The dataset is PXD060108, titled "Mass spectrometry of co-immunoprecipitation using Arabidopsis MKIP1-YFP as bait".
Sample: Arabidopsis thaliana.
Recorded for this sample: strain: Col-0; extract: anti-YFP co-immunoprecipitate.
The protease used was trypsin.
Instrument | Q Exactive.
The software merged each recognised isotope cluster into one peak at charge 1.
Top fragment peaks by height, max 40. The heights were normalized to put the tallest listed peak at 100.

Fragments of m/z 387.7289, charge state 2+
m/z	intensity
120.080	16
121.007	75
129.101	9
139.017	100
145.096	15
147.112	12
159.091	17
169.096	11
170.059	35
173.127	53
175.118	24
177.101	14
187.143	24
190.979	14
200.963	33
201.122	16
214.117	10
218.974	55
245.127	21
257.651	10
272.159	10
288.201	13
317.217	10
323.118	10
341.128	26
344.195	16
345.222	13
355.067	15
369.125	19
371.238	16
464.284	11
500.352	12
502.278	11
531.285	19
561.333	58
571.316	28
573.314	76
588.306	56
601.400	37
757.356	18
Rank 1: VNPFVAK
Estimated confidence: very likely
Alternatives: -
Molecular formula: C37H59N9O9 | Calculated monoisotopic mass: 773.4436 Da | Bond coverage: 4 of 6 | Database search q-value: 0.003 | Measured neutral mass: 773.443 Da | Order not fixed by the main ion series: V1-N2, V5-A6
Explained peaks: 147.112 (y1); 317.217 (y3); 464.284 (y4); 561.333 (y5); 214.117 (b2); 129.101 (y1-H2O); 201.122 (y2-NH3); 120.080 (imm. F)